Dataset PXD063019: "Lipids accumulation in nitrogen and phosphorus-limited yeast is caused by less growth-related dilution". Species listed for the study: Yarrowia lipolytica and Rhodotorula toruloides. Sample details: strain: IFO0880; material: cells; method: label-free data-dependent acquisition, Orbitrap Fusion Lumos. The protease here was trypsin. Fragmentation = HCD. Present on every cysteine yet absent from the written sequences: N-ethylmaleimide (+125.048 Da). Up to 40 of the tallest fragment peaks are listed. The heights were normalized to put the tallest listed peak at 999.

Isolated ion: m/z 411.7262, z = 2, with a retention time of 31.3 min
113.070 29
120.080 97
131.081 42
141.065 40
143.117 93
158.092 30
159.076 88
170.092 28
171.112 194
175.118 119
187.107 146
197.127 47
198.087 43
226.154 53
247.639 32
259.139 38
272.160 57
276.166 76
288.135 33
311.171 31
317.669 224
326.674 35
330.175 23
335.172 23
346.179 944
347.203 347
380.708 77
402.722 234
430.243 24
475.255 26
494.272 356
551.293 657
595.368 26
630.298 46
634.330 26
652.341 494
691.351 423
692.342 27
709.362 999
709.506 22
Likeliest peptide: LGTGFATR (near certain)
PTMs: none; Formula: C36H59N11O11; Theoretical neutral mass: 821.4396 Da; Intensity explained: 90%; Backbone bonds with an ion: 7 of 7; Observed mass: 821.438 Da; Stretches of unproven order: none
Assignments:
113.070 29 unknown
120.080 97 F immonium
131.081 42 internal GT-CO
141.065 40 internal GT-H2O
143.117 93 a(2)
158.092 30 y(1)-NH3
159.076 88 internal GT
170.092 28 unknown
171.112 194 b(2)
175.118 119 y(1)
187.107 146 unknown
197.127 47 unknown
198.087 43 unknown
226.154 53 unknown
247.639 32 y(4)++
259.139 38 y(2)-NH3
272.160 57 b(3)
276.166 76 y(2)
288.135 33 unknown
311.171 31 b(4)-H2O
317.669 224 y(6)-H2O++
326.674 35 y(6)++
330.175 23 y(3)-NH3
335.172 23 unknown
346.179 944 y(7)-H2O++
347.203 347 y(3)
380.708 77 unknown
402.722 234 parent-H2O++
430.243 24 unknown
475.255 26 unknown
494.272 356 y(4)
551.293 657 y(5)
595.368 26 unknown
630.298 46 unknown
634.330 26 y(6)-H2O
652.341 494 y(6)
691.351 423 y(7)-H2O
692.342 27 unknown
709.362 999 y(7)
709.506 22 unknown